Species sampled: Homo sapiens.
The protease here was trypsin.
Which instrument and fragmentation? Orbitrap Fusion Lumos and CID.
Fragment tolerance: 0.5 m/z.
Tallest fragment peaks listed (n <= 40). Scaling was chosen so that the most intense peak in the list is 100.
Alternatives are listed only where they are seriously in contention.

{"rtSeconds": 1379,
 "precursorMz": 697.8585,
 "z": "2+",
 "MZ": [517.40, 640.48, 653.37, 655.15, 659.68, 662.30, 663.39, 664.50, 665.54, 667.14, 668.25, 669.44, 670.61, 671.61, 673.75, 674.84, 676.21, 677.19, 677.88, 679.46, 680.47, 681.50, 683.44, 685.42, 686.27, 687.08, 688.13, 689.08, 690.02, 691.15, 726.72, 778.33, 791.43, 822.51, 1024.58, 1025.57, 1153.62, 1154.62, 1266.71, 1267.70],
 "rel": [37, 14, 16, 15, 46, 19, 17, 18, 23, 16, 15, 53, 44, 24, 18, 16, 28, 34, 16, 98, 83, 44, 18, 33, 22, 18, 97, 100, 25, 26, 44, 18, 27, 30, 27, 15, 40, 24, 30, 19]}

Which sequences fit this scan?
KLESDYEILER
Estimated probability: 0.99

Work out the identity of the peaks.
689.08 -> p-H2O++, 1153.62 -> y9, 1266.71 -> y10, 822.51 -> y6, 1024.58 -> y8, 1154.62 -> y9 iso1, 1267.70 -> y10 iso1, 1025.57 -> y8 iso1

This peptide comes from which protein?
Isoleucine--tRNA ligase, cytoplasmic (IARS1, P41252), residues 268 to 278.